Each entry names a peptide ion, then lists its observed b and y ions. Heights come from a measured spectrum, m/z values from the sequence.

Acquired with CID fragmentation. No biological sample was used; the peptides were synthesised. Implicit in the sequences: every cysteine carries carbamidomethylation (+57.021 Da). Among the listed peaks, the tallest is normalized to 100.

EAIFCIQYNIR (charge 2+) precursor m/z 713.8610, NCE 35
201.087   2 <b2>
288.203   13 <y2>
314.171   15 <b3>
347.188   1 <y5²⁺>
402.246   43 <y3>
403.730   1 <y6²⁺>
461.239   11 <b4>
483.745   5 <y7²⁺>
557.279   58 <y8²⁺>
565.309   87 <y4>
613.821   48 <y9²⁺>
621.270   15 <b5>
649.340   4 <y10²⁺>
693.368   100 <y5>
734.354   20 <b6>
806.452   57 <y6>
862.413   24 <b7>
966.483   82 <y7>
1025.476   16 <b8>
1113.551   83 <y8>
1139.519   6 <b9>
1226.635   6 <y9>
1252.603   11 <b10>
1297.672   1 <y10>

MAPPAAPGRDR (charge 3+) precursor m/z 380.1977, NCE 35
175.119   15 <y1>
203.085   20 <b2>
252.138   1 <y4²⁺>
290.146   1 <y2>
300.138   2 <b3>
371.701   2 <y7²⁺>
397.190   1 <b4>
420.228   11 <y8²⁺>
446.247   1 <y3>
468.228   1 <b5>
468.754   100 <y9²⁺>
482.737   1 <b10²⁺>
503.268   2 <y4>
504.273   17 <y10²⁺>
539.265   1 <b6>
600.321   1 <y5>
742.395   1 <y7>
839.448   1 <y8>

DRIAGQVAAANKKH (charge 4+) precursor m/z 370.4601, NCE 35
138.094   1 <y3³⁺>
142.589   1 <y2²⁺>
156.077   15 <y1>
176.108   1 <y4³⁺>
193.113   1 <b3²⁺>
223.466   1 <y6³⁺>
228.632   3 <b4²⁺>
247.145   2 <y7³⁺>
257.143   3 <b5²⁺>
263.658   1 <y4²⁺>
272.135   2 <b2>
280.168   14 <y8³⁺>
284.172   1 <y2>
299.177   8 <y5²⁺>
321.172   30 <b6²⁺>
322.854   6 <y9³⁺>
334.696   19 <y6²⁺>
341.861   10 <y10³⁺>
370.214   1 <y7²⁺>
385.219   8 <b3>
399.223   1 <b12³⁺>
403.235   2 <y12³⁺>
412.267   1 <y3>
419.748   100 <y8²⁺>
455.269   1 <y13³⁺>
456.257   13 <b4>
477.262   1 <b10²⁺>
483.778   4 <y9²⁺>
512.288   8 <y10²⁺>
513.278   8 <b5>
526.310   2 <y4>
534.283   1 <b11²⁺>
547.807   1 <y11²⁺>
597.347   3 <y5>
598.331   1 <b12²⁺>
604.349   1 <y12²⁺>
641.337   16 <b6>
662.378   1 <b13²⁺>
668.384   1 <y6>
682.399   1 <y13²⁺>
739.421   1 <y7>
740.405   1 <b7>
811.442   1 <b8>

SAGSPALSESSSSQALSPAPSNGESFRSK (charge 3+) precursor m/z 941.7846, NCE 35
303.130   2 <b4>
377.198   1 <y6²⁺>
390.246   1 <y3>
405.709   1 <y7²⁺>
462.730   1 <y8²⁺>
471.220   1 <b6>
506.246   1 <y9²⁺>
537.314   1 <y4>
554.773   9 <y10²⁺>
584.304   1 <b7>
590.291   1 <y11²⁺>
624.346   1 <y5>
638.818   12 <y12²⁺>
671.336   1 <b8>
682.334   17 <y13²⁺>
738.876   2 <y14²⁺>
753.389   1 <y6>
774.394   2 <y15²⁺>
800.378   1 <b9>
810.410   1 <y7>
838.424   1 <y16²⁺>
881.940   2 <y17²⁺>
887.411   1 <b10>
924.453   3 <y8>
925.456   3 <y18²⁺>
968.972   6 <y19²⁺>
974.443   1 <b11>
1011.485   1 <y9>
1012.488   10 <y20²⁺>
1061.475   1 <b12>
1077.009   10 <y21²⁺>
1108.538   2 <y10>
1120.525   36 <y22²⁺>
1148.507   1 <b13>
1177.067   13 <y23²⁺>
1212.585   7 <y24²⁺>
1261.112   100 <y25²⁺>
1276.565   2 <b14>
1276.628   2 <y12>
1295.604   1 <b27²⁺>
1304.628   4 <y26²⁺>
1333.139   15 <y27²⁺>
1339.120   1 <b28²⁺>
1347.602   1 <b15>
1363.660   1 <y13>
1460.686   3 <b16>
1476.744   1 <y14>
1547.718   2 <b17>
1547.781   2 <y15>
1675.840   1 <y16>
1715.808   2 <b19>
1849.904   1 <y18>

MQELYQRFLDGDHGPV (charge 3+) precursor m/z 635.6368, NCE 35
205.113   1 <y4²⁺>
215.139   1 <y2>
260.106   7 <b2>
272.160   1 <y3>
291.138   1 <y6²⁺>
348.651   1 <y7²⁺>
389.149   5 <b3>
405.193   1 <y8²⁺>
409.219   2 <y4>
475.232   2 <b7²⁺>
502.233   4 <b4>
524.246   1 <y5>
548.766   4 <b8²⁺>
556.778   5 <y10²⁺>
581.268   11 <y6>
605.308   4 <b9²⁺>
620.807   9 <y11²⁺>
662.821   4 <b10²⁺>
665.296   1 <b5>
691.332   1 <b11²⁺>
696.295   10 <y7>
702.339   23 <y12²⁺>
748.846   2 <b12²⁺>
758.881   21 <y13²⁺>
793.355   1 <b6>
809.379   5 <y8>
817.375   6 <b13²⁺>
823.402   100 <y14²⁺>
845.886   6 <b14²⁺>
887.431   23 <y15²⁺>
894.412   2 <b15²⁺>
949.456   1 <b7>
956.447   1 <y9>
1096.524   1 <b8>
1112.548   1 <y10>
1324.635   1 <b10>
1403.670   1 <y12>
1496.684   1 <b12>

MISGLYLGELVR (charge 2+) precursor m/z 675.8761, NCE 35
245.132   13 <b2>
274.187   10 <y2>
332.164   6 <b3>
387.271   12 <y3>
389.185   15 <b4>
425.245   1 <y7²⁺>
481.787   1 <y8²⁺>
502.269   25 <b5>
510.298   1 <y9²⁺>
516.314   21 <y4>
553.814   18 <y10²⁺>
573.336   100 <y5>
610.356   6 <y11²⁺>
665.333   29 <b6>
686.420   53 <y6>
778.417   43 <b7>
835.438   10 <b8>
849.483   94 <y7>
962.567   10 <y8>
964.481   9 <b9>
1019.588   18 <y9>
1077.565   11 <b10>
1106.620   90 <y10>
1176.633   13 <b11>
1219.704   2 <y11>

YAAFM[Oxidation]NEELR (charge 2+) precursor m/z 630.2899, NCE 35
235.108   32 <b2>
288.203   22 <y2>
306.145   23 <b3>
404.187   10 <y6²⁺>
417.246   19 <y3>
453.213   7 <b4>
477.721   17 <y7²⁺>
513.240   100 <y8²⁺>
546.288   10 <y4>
548.758   20 <y9²⁺>
600.249   12 <b5>
660.331   42 <y5>
714.292   2 <b6>
807.367   59 <y6>
843.334   5 <b7>
954.435   60 <y7>
972.377   10 <b8>
1025.472   68 <y8>
1085.461   8 <b9>
1096.509   5 <y9>